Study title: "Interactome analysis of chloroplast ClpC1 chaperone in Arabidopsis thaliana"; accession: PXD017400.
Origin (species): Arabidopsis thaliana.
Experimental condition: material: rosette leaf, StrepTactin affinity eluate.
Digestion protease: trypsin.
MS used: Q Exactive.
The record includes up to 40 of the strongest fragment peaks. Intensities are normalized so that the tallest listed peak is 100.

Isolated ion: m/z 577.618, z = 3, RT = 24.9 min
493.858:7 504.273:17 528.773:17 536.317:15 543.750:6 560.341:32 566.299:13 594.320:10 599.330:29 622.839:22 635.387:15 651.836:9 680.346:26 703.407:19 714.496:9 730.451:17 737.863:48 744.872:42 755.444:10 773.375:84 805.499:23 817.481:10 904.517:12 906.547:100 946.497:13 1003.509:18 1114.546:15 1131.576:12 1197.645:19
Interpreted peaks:
773.38: y13++
737.86: y12++
680.35: y11++
622.84: y10++
703.41: y6
1003.51: y8
504.27: y4
1114.55: y9-NH3
566.30: y9++
1131.58: y9
Proposed sequence: GQADDIQNE[+57.0215]AKELSR
Probability correct: 60%
Could also be: GQADDIQNEAK[+57.0215]ELSR (confidence 5%)
Localization is not certain.
Observed mass: 1729.832 Da